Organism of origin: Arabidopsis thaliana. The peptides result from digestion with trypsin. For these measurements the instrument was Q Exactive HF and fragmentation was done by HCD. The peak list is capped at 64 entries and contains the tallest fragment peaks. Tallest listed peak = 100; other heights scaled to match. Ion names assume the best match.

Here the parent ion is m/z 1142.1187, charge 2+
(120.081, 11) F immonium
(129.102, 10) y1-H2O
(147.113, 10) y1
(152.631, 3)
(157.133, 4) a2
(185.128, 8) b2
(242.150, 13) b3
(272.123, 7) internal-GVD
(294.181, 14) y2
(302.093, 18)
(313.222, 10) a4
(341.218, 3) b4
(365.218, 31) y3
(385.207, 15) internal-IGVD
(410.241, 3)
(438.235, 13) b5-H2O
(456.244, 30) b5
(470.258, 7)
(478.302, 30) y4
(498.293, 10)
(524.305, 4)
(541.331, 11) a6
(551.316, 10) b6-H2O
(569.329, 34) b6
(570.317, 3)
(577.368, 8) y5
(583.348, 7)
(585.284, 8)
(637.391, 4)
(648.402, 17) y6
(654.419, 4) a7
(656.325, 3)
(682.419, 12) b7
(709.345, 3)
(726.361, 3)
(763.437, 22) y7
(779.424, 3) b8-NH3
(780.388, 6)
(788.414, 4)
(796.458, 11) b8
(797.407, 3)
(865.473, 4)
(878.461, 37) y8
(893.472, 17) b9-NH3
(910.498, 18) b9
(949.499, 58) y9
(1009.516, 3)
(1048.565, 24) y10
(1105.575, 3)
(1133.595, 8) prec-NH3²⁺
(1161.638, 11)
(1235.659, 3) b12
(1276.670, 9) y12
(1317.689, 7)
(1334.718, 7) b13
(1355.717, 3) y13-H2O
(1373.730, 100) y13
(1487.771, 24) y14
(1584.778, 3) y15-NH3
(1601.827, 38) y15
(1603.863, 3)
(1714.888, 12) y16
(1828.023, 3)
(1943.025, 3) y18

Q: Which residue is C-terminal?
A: Lysine, symbol K.

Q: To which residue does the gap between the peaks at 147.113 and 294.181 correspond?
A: Spacing 147.068 -> phenylalanine (F), residue mass 147.068.

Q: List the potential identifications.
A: {"AIGVDLLNNPDLVAN[Deamidated]DAVIAFK": "very high, 99%"}